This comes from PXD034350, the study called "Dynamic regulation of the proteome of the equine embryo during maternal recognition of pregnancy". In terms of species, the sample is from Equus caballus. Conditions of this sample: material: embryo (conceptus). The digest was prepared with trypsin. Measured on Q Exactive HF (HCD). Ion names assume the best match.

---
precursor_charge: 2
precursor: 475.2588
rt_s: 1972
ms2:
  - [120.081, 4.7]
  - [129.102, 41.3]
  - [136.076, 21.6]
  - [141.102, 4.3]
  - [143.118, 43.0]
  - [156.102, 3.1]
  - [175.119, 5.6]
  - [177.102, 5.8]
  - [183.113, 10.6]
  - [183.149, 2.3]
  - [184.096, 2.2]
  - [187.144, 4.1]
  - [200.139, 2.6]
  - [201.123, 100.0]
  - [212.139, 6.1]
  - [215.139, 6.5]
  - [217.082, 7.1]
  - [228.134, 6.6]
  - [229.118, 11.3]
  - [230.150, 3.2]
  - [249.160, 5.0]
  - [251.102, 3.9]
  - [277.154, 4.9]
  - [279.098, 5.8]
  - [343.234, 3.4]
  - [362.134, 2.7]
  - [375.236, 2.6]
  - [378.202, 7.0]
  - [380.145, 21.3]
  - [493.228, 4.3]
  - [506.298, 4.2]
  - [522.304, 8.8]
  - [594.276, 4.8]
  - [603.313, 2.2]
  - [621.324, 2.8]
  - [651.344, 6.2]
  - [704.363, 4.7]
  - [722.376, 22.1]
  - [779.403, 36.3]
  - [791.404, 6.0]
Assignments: y1 +R (175.119); y3 +LS (375.236); y4 +F (522.304); y5 +E (651.344); y6 +A (722.376); y7 +G (779.403); b2 +(+57.02)-IG (228.134); a1 (143.118); a2 (200.139); Imm-F (120.081)
Best hit: (+57.02)-IGAEFLSR
How sure: 0.85
Calculated mass: 948.5029 Da | Mass error: +0.2 ppm | Intensity explained: 31% | Cleavages seen: 6 of 7 | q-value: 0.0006 | Precursor neutral mass: 948.503 Da | Order not shown by the fragments: L6-S7